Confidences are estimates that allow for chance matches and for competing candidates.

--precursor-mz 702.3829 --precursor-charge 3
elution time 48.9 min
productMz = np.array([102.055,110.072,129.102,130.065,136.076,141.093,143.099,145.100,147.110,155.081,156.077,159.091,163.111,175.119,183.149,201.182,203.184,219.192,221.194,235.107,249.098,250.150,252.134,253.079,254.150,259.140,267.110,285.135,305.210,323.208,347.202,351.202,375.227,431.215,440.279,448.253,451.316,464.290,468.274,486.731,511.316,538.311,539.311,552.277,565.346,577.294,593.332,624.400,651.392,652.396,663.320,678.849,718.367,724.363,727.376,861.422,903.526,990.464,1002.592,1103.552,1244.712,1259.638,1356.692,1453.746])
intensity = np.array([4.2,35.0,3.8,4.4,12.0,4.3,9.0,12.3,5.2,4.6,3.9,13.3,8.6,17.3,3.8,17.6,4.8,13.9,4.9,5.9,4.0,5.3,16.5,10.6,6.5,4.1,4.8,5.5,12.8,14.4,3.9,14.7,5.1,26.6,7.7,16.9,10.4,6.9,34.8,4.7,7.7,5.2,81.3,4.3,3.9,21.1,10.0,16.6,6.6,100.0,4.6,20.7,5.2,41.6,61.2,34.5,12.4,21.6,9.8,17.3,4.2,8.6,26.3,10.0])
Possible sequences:
1) (+304.21)-YALPPGVLEHFETATR	confident
Modified residues: an iTRAQ 8-plex tag on the N-terminus
Bond coverage: 14 of 15
Measured neutral mass: 2104.127 Da
Ion assignments:
102.055: imm(E)
110.072: imm(H)
136.076: imm(Y)
155.081: int PG
175.119: y1
249.098: int EH-H2O
252.134: int PPG
254.150: int PGV
259.140: y2-NH3
267.110: int EH
285.135: int HF
347.202: y3
351.202: int PPGV
431.215: y7(2+)
440.279: a1
448.253: y4
464.290: int PPGVL
468.274: b1
486.731: y8-H2O(2+)
511.316: a2
539.311: b2
552.277: y9(2+)
577.294: y5
593.332: int PPGVLE
624.400: a3
652.396: b3
678.849: y12(2+)
718.367: y13-H2O(2+)
724.363: y6
727.376: y13(2+)
861.422: y7
903.526: b6
990.464: y8
1002.592: b7
1103.552: y9
1244.712: b9
1259.638: y11
1356.692: y12
1453.746: y13

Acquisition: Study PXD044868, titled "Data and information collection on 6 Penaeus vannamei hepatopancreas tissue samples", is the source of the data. In terms of species, the sample is from Penaeus vannamei. Sample details: material: hepatopancreas; treatment: white spot syndrome virus infection; time: 12 h post infection. Protease for the digest: trypsin. MS used: Q Exactive HF.